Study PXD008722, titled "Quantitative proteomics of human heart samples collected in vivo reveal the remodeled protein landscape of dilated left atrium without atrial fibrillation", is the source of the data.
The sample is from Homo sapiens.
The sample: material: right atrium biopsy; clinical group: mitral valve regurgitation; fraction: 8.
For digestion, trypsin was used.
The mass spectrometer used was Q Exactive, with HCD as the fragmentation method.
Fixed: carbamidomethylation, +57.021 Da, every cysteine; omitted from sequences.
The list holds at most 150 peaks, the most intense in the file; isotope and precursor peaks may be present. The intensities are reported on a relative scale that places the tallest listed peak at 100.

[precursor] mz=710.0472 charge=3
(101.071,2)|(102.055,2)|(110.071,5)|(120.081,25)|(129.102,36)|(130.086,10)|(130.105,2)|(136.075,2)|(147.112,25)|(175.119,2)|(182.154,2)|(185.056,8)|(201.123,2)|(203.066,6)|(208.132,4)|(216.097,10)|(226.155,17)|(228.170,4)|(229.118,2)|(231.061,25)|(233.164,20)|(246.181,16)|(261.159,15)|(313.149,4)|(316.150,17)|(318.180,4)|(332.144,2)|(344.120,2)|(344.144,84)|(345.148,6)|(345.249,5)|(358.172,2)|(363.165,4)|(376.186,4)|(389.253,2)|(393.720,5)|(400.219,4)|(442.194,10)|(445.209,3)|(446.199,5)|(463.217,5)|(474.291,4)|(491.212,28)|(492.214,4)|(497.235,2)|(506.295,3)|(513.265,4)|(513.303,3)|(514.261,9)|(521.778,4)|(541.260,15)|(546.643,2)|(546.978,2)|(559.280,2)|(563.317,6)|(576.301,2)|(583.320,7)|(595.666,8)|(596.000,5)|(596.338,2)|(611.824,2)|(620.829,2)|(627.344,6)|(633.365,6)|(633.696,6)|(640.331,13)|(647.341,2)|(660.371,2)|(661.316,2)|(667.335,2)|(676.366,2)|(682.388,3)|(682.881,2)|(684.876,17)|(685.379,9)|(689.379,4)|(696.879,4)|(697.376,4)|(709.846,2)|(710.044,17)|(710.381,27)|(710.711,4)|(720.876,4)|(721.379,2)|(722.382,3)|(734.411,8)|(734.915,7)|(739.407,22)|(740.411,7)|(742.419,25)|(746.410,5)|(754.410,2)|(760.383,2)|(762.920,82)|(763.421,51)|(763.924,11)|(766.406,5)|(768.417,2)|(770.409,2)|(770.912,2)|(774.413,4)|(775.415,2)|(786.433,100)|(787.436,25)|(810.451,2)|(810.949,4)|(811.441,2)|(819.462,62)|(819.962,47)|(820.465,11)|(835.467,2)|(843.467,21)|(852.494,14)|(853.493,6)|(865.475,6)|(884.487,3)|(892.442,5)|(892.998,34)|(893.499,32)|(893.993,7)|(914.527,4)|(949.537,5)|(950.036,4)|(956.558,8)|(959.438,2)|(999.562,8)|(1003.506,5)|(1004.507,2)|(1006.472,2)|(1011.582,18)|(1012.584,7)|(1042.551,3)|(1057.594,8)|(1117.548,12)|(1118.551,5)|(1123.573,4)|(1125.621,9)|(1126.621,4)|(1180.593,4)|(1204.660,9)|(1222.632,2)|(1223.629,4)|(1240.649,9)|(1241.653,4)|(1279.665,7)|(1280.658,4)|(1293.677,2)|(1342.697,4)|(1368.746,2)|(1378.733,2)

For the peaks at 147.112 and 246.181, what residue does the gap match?
It works out to 99.069, which fits valine (V) (residue mass 99.068).

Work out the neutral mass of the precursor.
The m/z less the proton mass (1.00728), all multiplied by 3, is 2127.120 Da.

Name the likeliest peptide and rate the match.
DDLFLGVKDNPKPSQEVVK
Confidence in the match: confident

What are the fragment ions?
101.07  Imm-Q
102.06  Imm-E
120.08  Imm-F
129.10  y1-H2O
130.09  y1-NH3
130.11  y1-H2O 13C
147.11  y1
201.12  internal DL-CO
203.07  a2
216.10  internal SQ
226.16  internal PK
228.17  y2-H2O
229.12  internal DL
231.06  b2
233.16  internal LF-CO
246.18  y2
261.16  internal LF
313.15  internal PSQ
316.15  a3
318.18  internal FLG
344.14  b3
345.15  b3 13C
345.25  y3
358.17  internal KDN
376.19  internal DLF
393.72  y7(2+)
400.22  internal GVKD
442.19  internal PSQE
463.22  a4
474.29  y4
491.21  b4
492.21  b4 13C
506.30  y9(2+)
541.26  internal PSQEV
559.28  b10(2+)
563.32  y10(2+)
595.67  y16(3+)
596.00  y16(3+) 13C
596.34  y16(3+) 13C2
611.82  y11-H2O(2+)
620.83  y11(2+)
633.37  y17(3+)
633.70  y17(3+) 13C
640.33  internal PSQEVV
661.32  b6
667.34  internal PKPSQE
676.37  y12-NH3(2+)
684.88  y12(2+)
685.38  y12(2+) 13C
689.38  y6
710.04  precursor(3+)
710.38  precursor(3+) 13C
710.71  precursor(3+) 13C2
734.41  y13(2+)
734.92  y13(2+) 13C
754.41  y14-NH3(2+)
760.38  b7
762.92  y14(2+)
763.42  y14(2+) 13C
763.92  y14(2+) 13C2
768.42  y7-H2O
786.43  y7
787.44  y7 13C
810.45  y15-H2O(2+)
810.95  y15-NH3(2+)
819.46  y15(2+)
819.96  y15(2+) 13C
820.47  y15(2+) 13C2
884.49  y16-NH3(2+)
892.44  b16(2+)
893.00  y16(2+)
893.50  y16(2+) 13C
893.99  y16(2+) 13C2
914.53  y8
949.54  y17(2+)
950.04  y17(2+) 13C
1003.51  b9
1004.51  b9 13C
1011.58  y9
1012.58  y9 13C
1117.55  b10
1118.55  b10 13C
1125.62  y10
1126.62  y10 13C
1222.63  y11-H2O
1223.63  y11-NH3
1240.65  y11
1241.65  y11 13C
1342.70  b12
1368.75  y12